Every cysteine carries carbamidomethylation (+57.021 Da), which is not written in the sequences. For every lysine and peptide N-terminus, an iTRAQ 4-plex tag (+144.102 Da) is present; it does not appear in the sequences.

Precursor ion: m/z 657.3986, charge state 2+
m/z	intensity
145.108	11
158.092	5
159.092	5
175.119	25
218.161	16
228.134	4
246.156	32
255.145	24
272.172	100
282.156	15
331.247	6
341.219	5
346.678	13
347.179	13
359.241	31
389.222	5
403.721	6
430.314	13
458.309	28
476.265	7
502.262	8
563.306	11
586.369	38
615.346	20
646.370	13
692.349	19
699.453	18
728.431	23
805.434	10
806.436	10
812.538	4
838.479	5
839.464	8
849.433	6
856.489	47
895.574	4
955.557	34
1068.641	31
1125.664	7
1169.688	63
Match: TLVQILTEPR
ID confidence: confident, 99%
Not ruled out: nothing close
Modified residues: only the fixed ones
Formula: C56[13C]3H104N15[15N]O17
Precursor error: -0.8 ppm
Explained intensity: 73%
Cleavages seen: 8 of 9
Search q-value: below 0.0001
Protein: ATP-dependent clpX-like chaperone, mitochondrial (Clpx, Q9JHS4)
Protein positions: 514-523
Organism: Mus musculus
Order not shown by the fragments: T7-E8
Annotation:
145.108 → tag ion
158.092 → y1-NH3
175.119 → y1
218.161 → a1
228.134 → int(VQ)
246.156 → b1
255.145 → y2-NH3
272.172 → y2
331.247 → a2
341.219 → int(LVQ)
359.241 → b2
430.314 → a3
458.309 → b3
502.262 → y4
586.369 → b4
615.346 → y5
699.453 → b5
728.431 → y6
812.538 → b6
838.479 → y7-H2O
839.464 → y7-NH3
856.489 → y7
895.574 → b7-H2O
955.557 → y8
1068.641 → y9

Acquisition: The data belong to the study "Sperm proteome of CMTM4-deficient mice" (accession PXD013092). The sample under study is from Mus musculus. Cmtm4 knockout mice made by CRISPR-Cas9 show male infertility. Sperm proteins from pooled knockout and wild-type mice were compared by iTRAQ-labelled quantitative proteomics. The enzyme used for digestion was trypsin. Tandem mass spectra were obtained on Q Exactive.